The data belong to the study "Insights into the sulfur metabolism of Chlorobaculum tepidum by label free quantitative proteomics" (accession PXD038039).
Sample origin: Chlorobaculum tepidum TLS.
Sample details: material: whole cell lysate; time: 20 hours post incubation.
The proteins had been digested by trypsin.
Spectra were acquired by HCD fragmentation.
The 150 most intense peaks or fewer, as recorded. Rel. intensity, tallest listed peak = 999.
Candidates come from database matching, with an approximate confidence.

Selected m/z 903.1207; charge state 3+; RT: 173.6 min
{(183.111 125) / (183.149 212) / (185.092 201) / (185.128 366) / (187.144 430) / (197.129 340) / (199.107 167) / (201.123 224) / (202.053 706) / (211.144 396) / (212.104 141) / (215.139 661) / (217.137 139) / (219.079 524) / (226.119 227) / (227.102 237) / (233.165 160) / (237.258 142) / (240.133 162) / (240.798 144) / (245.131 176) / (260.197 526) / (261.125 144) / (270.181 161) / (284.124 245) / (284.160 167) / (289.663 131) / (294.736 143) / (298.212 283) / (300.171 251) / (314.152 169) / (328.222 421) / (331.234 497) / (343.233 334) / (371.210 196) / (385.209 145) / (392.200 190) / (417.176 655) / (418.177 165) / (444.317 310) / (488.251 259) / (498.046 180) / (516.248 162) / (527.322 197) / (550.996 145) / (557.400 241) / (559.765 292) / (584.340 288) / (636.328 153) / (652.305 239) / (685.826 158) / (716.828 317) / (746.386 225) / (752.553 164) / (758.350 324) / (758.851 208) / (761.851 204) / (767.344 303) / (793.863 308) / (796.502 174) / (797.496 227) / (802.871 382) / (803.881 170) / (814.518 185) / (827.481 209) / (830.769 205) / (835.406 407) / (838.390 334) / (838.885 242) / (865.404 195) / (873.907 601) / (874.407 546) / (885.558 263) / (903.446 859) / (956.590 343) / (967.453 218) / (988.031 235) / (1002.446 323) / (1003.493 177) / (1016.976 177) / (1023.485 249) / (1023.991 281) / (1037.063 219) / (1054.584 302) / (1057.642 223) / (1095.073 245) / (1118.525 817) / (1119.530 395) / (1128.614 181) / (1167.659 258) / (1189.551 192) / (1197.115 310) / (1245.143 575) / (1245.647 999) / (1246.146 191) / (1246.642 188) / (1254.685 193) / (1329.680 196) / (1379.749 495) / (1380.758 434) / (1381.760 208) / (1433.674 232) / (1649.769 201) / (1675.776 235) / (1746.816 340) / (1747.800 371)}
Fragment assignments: 260.20 y2 | 331.23 y3 | 444.32 y4 | 557.40 y5 | 814.52 y7 | 885.56 y8 | 956.59 y9 | 1057.64 y10 | 1037.06 y19++ | 1245.14 y23++ | 219.08 b2 | 797.50 y7-NH3 | 1245.65 y23++ 13C | 1246.15 y23++ 13C2 | 1246.64 y23++ 13C3
Possible sequences:
1) AM[Oxidation]PGFDVYRPADANETAAAWLLALK - 90%
Mods: oxidation on M2 | Formula: C123H187N31O36S | Precursor mass error: -2.7 ppm | Matched intensity: 18% | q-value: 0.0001 | Species: Chlorobaculum tepidum | Order taken from the database: A1-M2, P3-D6, V7-E15, A19-W20, L24-K25